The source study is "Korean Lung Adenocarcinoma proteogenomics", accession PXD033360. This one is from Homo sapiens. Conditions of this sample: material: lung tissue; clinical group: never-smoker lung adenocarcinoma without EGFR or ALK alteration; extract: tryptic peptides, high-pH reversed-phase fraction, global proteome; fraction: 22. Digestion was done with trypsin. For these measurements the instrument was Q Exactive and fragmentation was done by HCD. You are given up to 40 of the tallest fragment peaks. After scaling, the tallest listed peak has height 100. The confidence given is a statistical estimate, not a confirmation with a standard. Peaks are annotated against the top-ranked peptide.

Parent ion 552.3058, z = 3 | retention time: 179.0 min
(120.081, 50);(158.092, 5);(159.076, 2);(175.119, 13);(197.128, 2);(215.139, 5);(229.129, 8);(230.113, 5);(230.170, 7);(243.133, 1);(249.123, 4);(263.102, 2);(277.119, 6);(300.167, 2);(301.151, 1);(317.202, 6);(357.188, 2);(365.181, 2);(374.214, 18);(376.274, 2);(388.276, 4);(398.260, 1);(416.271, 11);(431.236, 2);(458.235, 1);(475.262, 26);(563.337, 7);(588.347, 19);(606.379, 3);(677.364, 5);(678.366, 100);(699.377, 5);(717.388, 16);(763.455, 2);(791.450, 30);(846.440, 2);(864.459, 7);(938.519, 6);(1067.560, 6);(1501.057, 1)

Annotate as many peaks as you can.
175.119 = y1+ | 374.214 = y4+ | 475.262 = y5+ | 588.347 = y6+ | 717.388 = y7+ | 864.459 = y8+ | 317.202 = b1+ | 416.271 = b2+ | 563.337 = b3+ | 678.366 = b4+ | 791.450 = b5+ | 938.519 = b6+ | 1067.560 = b7+ | 158.092 = y1-NH3+ | 229.129 = y2-NH3+ | 300.167 = y3-NH3+ | 357.188 = y4-NH3+ | 458.235 = y5-NH3+ | 699.377 = y7-H2O+ | 846.440 = y8-H2O+ | 398.260 = b2-H2O+ | 388.276 = a2+ | 763.455 = a5+ | 159.076 = internal TG | 197.128 = internal LT-H2O | 215.139 = internal LT | 230.113 = internal TGA | 243.133 = internal EL | 249.123 = internal FE-CO | 263.102 = internal FD | 277.119 = internal FE | 301.151 = internal TGAA | 120.081 = imm. F | 230.170 = intact tag

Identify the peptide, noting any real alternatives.
(tmt)-SVFDIFELTGAAR, 0.99

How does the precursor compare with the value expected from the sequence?
The error is +1.6 ppm, given a calculated m/z of 552.3049.

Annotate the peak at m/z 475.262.
What appears at m/z 475.262 is y5+, namely the last 5 residues (TGAAR), charge 1+.

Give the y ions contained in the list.
y1, y4, y5, y6, y7 and y8.